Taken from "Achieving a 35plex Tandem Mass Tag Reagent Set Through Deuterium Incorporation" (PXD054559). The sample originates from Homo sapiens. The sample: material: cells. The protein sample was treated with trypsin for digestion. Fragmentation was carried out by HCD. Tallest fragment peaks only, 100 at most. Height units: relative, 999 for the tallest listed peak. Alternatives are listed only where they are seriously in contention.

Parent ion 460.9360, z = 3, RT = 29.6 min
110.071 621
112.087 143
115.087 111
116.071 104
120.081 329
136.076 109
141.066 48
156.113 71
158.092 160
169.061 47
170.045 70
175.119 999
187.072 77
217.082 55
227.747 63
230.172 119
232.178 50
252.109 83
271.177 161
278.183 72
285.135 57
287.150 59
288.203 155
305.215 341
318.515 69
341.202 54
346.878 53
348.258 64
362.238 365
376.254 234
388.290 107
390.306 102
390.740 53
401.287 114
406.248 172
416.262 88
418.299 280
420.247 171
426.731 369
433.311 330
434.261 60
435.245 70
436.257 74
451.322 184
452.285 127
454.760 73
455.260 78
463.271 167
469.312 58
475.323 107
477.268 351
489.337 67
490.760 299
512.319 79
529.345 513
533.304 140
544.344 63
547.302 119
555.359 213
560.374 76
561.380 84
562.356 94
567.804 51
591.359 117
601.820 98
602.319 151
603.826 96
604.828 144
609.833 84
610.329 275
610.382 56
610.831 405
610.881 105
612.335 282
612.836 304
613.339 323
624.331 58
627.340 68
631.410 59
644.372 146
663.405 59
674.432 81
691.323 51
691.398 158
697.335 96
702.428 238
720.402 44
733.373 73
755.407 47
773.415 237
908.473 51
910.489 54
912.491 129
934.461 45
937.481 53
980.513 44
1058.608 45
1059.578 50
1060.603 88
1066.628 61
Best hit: (tmtpro)-FREDQIIR (99%)
PTMs: a TMTpro tag on the N-terminus
Error: +1.1 ppm
Share of listed intensity explained: 33%
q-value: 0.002
Protein: Kinesin-like protein KIF15 (KIF15, Q9NS87)
Location: 462-469
Taxon: Homo sapiens
Measured neutral mass: 1379.786 Da
Order not shown by the fragments: none
Peak assignments: y1 = 175.119 | y2 = 288.203 | y3 = 401.287 | y4 = 529.345 | y5 = 644.372 | y6 = 773.415 | b1 = 452.285 | b4^2 = 426.731 | b5 = 980.513 | b5^2 = 490.760 | b6^2 = 547.302 | y1-NH3 = 158.092 | y2-NH3 = 271.177 | y4-NH3 = 512.319 | y6-H2O = 755.407 | y7-NH3 = 912.491 | b2-NH3 = 591.359 | b3-NH3 = 720.402 | parent-NH3^3 = 455.260 | Imm-R-NH3 = 112.087 | Imm-F = 120.081 | tag ion = 305.215